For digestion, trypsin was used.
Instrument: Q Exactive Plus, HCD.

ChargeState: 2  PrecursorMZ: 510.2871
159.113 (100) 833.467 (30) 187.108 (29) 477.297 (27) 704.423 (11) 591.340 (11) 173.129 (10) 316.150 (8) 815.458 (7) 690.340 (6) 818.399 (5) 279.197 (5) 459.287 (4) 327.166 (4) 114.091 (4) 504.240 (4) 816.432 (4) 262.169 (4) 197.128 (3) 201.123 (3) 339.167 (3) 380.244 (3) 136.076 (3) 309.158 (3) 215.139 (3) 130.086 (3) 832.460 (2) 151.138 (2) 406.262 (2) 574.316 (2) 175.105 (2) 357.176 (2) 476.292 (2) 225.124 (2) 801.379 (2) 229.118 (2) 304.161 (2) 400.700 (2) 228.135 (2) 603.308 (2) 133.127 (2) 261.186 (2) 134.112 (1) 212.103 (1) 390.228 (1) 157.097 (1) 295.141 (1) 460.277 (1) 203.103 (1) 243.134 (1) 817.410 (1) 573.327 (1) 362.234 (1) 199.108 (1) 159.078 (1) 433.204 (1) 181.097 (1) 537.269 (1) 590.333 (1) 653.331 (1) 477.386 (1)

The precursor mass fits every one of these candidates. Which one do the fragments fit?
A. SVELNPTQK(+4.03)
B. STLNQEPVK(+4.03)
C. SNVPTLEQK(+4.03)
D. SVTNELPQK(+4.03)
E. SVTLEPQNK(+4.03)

Answer: A

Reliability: 99%
Fragment annotation:
y(1): 151.14
y(2): 279.20
y(3): 380.24
y(4): 477.30
y(5): 591.34
y(6): 704.42
y(7): 833.47
b(2): 187.11
b(3): 316.15
y(1)-H2O: 133.13
y(1)-NH3: 134.11
y(2)-H2O: 261.19
y(2)-NH3: 262.17
y(3)-H2O: 362.23
y(4)-H2O: 459.29
y(5)-H2O: 573.33
y(5)-NH3: 574.32
y(7)-H2O: 815.46
a(2): 159.11
internal-PT-H2O: 181.10
internal-PT: 199.11
internal-VE-CO: 201.12
internal-NP: 212.10
internal-EL-CO: 215.14
internal-EL-H2O: 225.12
internal-LN: 228.14
internal-VE: 229.12
internal-EL: 243.13
internal-PTQ-H2O: 309.16
internal-PTQ: 327.17
internal-ELN-H2O: 339.17
internal-ELN: 357.18